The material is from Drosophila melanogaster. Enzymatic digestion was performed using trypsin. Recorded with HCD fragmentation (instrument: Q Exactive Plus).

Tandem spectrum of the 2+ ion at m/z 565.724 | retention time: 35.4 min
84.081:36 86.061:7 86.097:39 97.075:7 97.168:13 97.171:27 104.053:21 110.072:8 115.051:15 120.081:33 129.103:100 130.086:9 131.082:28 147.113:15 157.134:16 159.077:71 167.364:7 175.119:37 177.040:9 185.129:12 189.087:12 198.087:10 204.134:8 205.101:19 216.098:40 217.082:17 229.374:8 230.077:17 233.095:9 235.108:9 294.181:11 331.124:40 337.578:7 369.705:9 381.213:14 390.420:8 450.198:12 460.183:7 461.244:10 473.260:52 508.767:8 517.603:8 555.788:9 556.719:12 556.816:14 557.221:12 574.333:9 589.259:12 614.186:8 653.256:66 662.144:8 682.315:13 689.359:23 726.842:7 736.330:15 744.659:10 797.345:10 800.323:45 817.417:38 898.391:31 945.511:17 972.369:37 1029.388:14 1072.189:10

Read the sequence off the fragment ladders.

The neutral mass of the precursor (m/z 565.724, 2+) is 1129.433 Da.

From the C-terminus, the y series, with water plus one proton (19.018) as its origin:
y1 175.119: +156.101 = R
y? 653.256: +478.137 = a gap (residues unknown)
y? 800.323: +147.067 = F
y? 972.369: +172.046 = maybe D + G; order not shown
y? 1029.388: +57.019 = G
Intact peptide (MH+) less the final y ion: 101.05 = T

b ladder (N-terminus first), start = proton (1.007):
b2 159.077: +158.070 = maybe A + S, or G + T; order not shown
b3 216.098: +57.021 = G
b4 331.124: +115.026 = D

Together the steps give TGGDF[gap 478.137]R, with each open stretch written as its mass.

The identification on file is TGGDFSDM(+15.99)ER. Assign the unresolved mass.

Gap 478.137 -> SDM(+15.99)E (478.137)
Calculated mass 1129.435 Da; observed 1129.433 Da.

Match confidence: confident
Fragment annotation: 175.119 y1; 653.256 y5; 800.323 y6; 972.369 y8; 1029.388 y9; 159.077 b2; 216.098 b3; 331.124 b4; 589.259 y5-CH4SO; 736.330 y6-CH4SO; 198.087 b3-H2O; 460.183 b5-H2O; 131.082 a2; 556.719 precursor-H2O²⁺; 230.077 internal GGD; 104.053 imm M; 120.081 imm F; 557.221 precursor-H2O²⁺ M+1
Likely interfering peptide: ALKQDLAQSR, 2+, precursor 565.32. Ions: 185.129 b2; 461.244 y4; 574.333 y5; 689.359 y6; 817.417 y7; 945.511 y8